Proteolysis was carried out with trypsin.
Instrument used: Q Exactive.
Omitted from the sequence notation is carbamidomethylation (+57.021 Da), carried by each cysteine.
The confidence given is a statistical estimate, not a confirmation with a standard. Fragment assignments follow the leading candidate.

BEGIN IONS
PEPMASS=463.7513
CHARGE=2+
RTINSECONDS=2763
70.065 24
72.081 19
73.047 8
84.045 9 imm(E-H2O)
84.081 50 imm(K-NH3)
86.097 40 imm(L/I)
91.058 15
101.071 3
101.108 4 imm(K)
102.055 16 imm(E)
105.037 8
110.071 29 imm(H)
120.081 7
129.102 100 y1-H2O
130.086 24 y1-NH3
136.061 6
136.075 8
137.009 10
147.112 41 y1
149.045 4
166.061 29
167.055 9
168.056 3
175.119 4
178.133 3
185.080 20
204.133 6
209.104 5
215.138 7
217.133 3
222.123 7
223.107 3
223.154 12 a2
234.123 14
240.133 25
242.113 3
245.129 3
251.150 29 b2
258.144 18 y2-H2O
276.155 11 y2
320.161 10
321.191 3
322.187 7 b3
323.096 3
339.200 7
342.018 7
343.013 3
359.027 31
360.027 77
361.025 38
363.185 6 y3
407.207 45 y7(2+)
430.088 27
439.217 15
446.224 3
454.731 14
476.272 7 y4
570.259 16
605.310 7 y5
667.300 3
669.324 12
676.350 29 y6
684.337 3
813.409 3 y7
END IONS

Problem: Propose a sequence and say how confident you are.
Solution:
1. IHAELSEK (near certain)

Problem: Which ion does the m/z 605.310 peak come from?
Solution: The peak at m/z 605.310 is y5: the last 5 residues (ELSEK), charge 1+.

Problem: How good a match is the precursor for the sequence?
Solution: The error is +1.2 ppm relative to the theoretical m/z of 463.7507.